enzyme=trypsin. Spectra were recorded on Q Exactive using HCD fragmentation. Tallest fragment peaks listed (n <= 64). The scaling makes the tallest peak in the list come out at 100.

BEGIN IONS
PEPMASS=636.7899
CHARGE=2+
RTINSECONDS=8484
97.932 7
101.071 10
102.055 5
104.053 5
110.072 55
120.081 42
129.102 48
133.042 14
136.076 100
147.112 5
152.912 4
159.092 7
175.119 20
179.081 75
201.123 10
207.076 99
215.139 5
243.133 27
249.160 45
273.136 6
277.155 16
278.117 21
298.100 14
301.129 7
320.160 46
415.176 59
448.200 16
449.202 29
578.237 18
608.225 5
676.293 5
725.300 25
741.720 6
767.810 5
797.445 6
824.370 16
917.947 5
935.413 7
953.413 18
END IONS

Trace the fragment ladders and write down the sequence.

Precursor record: m/z 636.7899 | charge 2+ | neutral mass 1271.565 Da.

y fragments, read from the C-terminus, starting with one water and one proton (19.018):
y2 278.117: +259.099 = a gap that fits C(+57.02) + V, or M + Q (order open)
y3 415.176: +137.059 = H
y4 578.237: +163.061 = Y
y5 725.300: +147.063 = F
y6 824.370: +99.070 = V
y7 953.413: +129.043 = E
Step from the last y ion to MH+: 319.16 = a gap that fits R + Y (order open)

b ions: N-terminus first, starting mass one proton (1.007):
b1 207.076: +206.069 = Y with the terminal +43.01
b2 320.160: +113.084 = L/I
b3 449.202: +129.042 = E

Combined: (carb)-YLEVFYH(259.099 Da). These steps give only the mass of each gap. L is written for L/I.

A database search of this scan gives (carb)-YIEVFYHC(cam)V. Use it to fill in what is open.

259.099 Da is C(cam)V, whose residues add up to 259.099.
Peptide mass: 1271.564 Da (calculated).

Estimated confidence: 90%
Peak identities: 102.055 immonium E, 110.072 immonium H, 120.081 immonium F, 133.042 immonium C(cam), 136.076 immonium Y, 179.081 a1, 207.076 b1, 215.139 int(IE-CO), 243.133 int(IE), 273.136 int(YH-CO), 278.117 y2, 301.129 int(YH), 320.160 b2, 415.176 y3, 448.200 int(FYH), 449.202 b3, 578.237 y4, 608.225 int(FYHC(cam)), 725.300 y5, 824.370 y6, 935.413 y7-H2O, 953.413 y7